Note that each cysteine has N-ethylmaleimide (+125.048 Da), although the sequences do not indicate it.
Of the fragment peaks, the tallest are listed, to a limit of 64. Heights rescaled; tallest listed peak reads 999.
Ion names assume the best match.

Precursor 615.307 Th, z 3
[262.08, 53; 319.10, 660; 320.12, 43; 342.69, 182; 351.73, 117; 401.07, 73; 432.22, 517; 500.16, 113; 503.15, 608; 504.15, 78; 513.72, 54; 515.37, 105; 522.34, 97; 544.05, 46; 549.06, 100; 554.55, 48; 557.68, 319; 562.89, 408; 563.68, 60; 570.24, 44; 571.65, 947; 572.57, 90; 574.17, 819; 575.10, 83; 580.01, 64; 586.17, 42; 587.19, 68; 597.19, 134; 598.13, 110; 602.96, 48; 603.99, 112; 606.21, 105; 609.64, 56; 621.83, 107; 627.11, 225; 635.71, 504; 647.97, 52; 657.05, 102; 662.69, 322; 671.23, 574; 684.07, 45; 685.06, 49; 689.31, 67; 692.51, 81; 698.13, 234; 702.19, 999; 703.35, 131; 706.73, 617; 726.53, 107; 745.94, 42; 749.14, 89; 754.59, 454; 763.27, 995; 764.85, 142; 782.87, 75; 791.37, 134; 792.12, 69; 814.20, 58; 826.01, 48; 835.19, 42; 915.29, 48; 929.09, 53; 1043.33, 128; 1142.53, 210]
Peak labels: y2 = 262.08 | y3 = 319.10 | y4 = 432.22 | y5 = 503.15 | y6 = 574.17 | y7 = 702.19 | y8^2 = 401.07 | y9 = 915.29 | b6 = 814.20 | b8 = 1043.33 | b8^2 = 522.34 | b9 = 1142.53 | b9^2 = 571.65 | b10^2 = 635.71 | b11^2 = 671.23 | b12^2 = 706.73 | b13^2 = 763.27 | b15^2 = 835.19 | b9-H2O^2 = 562.89 | b14-H2O^2 = 782.87 | y5 iso1 = 504.15 | y6 iso1 = 575.10 | y7 iso1 = 703.35
Proposed peptides:
* FTHEWLDNVQAALGSR [almost certain, 99%]
Modifications: none; Molecular formula: C82H122N24O25; Theoretical neutral mass: 1842.9013 Da; Explained intensity: 66%; Residues the ladder does not order: F1-L6

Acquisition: Digestion was done with trypsin. The mass spectrometer used was Orbitrap Fusion Lumos, with CID as the fragmentation method. Fragments were measured at unit resolution, so match them within 0.5 m/z.